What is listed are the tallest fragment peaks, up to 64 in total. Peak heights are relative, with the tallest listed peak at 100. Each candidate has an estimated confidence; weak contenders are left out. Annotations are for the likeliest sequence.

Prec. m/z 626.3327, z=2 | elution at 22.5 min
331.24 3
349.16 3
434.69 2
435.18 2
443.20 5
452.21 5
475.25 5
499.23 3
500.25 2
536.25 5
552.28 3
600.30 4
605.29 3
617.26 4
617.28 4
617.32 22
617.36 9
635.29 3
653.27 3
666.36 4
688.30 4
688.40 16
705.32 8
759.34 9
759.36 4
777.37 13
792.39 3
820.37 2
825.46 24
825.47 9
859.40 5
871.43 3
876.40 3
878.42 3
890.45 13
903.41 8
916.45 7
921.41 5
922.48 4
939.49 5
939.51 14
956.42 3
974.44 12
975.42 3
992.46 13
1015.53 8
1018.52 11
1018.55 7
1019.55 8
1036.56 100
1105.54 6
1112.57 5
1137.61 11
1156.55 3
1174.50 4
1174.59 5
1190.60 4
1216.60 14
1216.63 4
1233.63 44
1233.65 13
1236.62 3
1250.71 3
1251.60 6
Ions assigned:
mz,ion
331.24,y3
452.21,b9-H2O²⁺
617.28,b6-H2O
617.32,p-H2O²⁺
617.36,y6
635.29,b6
688.40,y7
820.37,b8
825.46,y8
903.41,b9-H2O
921.41,b9
922.48,y9-NH3
939.51,y9
974.44,b10-H2O
975.42,b10-NH3
992.46,b10
1018.55,y10-H2O
1019.55,y10-H2O isotope
1036.56,y10
1105.54,b11
1137.61,y11
Likeliest peptide: NTPNHANATAIK
P(correct): 99%
Mods: none; Theoretical neutral mass: 1250.6367 Da; Precursor mass error: +11.3 ppm; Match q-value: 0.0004; Protein: GEVED domain-containing protein (D1632_15945, A0A3M7LAN5); Location: 1685-1696; Peptide ends: one end was not made by the enzyme; Order not fixed by the main ion series: N7-A8

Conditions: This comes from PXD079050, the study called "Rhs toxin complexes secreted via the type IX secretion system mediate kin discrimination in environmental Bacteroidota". The specimen is from Chryseobacterium nematophagum. Experimental condition: material: culture supernatant (secreted proteins); genotype: wild type; time: overnight culture; extract: TCA precipitation. The protein sample was treated with trypsin for digestion. What were the spectra measured on? timsTOF HT.